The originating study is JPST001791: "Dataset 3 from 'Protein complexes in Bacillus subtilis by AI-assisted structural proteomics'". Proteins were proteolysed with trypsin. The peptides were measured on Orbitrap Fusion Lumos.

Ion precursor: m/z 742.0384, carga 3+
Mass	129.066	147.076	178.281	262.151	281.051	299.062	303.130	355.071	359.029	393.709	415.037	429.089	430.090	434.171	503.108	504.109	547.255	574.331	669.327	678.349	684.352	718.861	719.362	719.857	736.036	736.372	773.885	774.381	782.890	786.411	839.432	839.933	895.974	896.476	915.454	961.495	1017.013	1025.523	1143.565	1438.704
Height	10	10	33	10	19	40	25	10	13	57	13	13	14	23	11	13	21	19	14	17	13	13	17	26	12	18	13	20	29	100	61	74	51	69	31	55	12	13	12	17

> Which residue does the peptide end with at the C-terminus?
R (arginine).

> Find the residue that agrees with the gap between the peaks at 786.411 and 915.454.
Gap of 129.043 observed, consistent with residue mass 129.043 for glutamate (E).

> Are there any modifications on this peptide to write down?
The answer is no.

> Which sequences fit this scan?
SSQMLIQVGHDIEPDQLASR (firm, 99%)

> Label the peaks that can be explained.
147.08 [a2], 262.15 [y2], 303.13 [b3], 393.71 [y7 2+], 434.17 [b4], 547.26 [b5], 574.33 [y5], 669.33 [y12 2+], 718.86 [y13 2+], 719.36 [y13 2+ iso1], 719.86 [b13 2+], 736.04 [parent-H2O 3+], 736.37 [parent-H2O 3+ iso1], 773.89 [y14-H2O 2+], 774.38 [y14-NH3 2+], 782.89 [y14 2+], 786.41 [y7], 839.43 [y15 2+], 839.93 [y15 2+ iso1], 895.97 [y16 2+], 896.48 [y16 2+ iso1], 915.45 [y8], 961.50 [y17 2+], 1017.01 [y18-NH3 2+], 1025.52 [y18 2+], 1143.57 [y10], 1438.70 [b13]

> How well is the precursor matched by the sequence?
m/z calculated: 742.0391. Resulting error: -0.9 ppm.

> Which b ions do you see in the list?
b3, b4, b5 and b13.

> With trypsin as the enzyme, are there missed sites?
None.